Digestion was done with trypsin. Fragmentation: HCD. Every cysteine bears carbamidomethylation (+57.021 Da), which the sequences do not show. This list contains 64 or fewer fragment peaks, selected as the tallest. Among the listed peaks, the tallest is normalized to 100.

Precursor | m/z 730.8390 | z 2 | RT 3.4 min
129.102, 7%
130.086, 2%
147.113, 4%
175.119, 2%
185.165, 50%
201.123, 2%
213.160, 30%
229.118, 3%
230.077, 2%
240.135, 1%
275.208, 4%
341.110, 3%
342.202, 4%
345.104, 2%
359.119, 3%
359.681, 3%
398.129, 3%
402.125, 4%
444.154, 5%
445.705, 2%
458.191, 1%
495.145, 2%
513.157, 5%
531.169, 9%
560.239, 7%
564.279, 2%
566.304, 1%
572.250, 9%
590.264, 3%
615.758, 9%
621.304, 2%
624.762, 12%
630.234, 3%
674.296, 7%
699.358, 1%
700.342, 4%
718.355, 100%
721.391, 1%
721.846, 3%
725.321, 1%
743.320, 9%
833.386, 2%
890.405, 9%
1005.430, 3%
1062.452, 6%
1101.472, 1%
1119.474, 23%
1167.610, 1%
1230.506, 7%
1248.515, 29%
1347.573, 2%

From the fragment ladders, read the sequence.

The neutral mass of the precursor (m/z 730.8390, 2+) is 1459.663 Da.

The y ions, taken from the C-terminus, build up from water plus a proton (19.018):
y1 147.113: +128.095 = K
y2 275.208: +128.095 = K
y4 564.279: +289.071 = a gap consistent with C(+57.02) + E
y5 621.304: +57.025 = G
y6 718.355: +97.051 = P
y7 833.386: +115.031 = D
y8 890.405: +57.019 = G
y9 1005.430: +115.025 = D
y10 1062.452: +57.022 = G
y11 1119.474: +57.022 = G
y12 1248.515: +129.041 = E
y13 1347.573: +99.058 = V
The gap from the last y ion to the whole peptide (MH+) is 113.10, which corresponds to L/I

b series, read from the N-terminus, beginning at a proton (1.007):
b2 213.160: +212.153 = a gap consistent with L/I + V
b3 342.202: +129.042 = E
b ion 743.320: +401.118 = a stretch that the mass alone does not identify

What the steps support is LVEGGDGDPG[289.071]KK; they leave the rest open. I and L are not distinguished.

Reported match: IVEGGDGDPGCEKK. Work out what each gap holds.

C[Carbamidomethyl]E accounts for the 289.071 gap (calc. 289.073).
The whole peptide comes to 1459.661 Da, against 1459.663 measured.

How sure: 99%
Fragment annotation:
y1-H2O	129.102
y1-NH3	130.086
y1	147.113
a2	185.165
internal VE-CO	201.123
b2	213.160
internal VE	229.118
internal GGD	230.077
y2	275.208
b3	342.202
internal GDGD	345.104
internal EGGD	359.119
internal PGCE	444.154
y8++	445.705
y11++	560.239
y4	564.279
internal PGCEK	572.250
y12-H2O++	615.758
y5	621.304
y12++	624.762
y13++	674.296
y6-H2O	700.342
y6	718.355
b8	743.320
y7	833.386
y8	890.405
y9	1005.430
y10	1062.452
y11-H2O	1101.472
y11	1119.474
y12-H2O	1230.506
y12	1248.515
y13	1347.573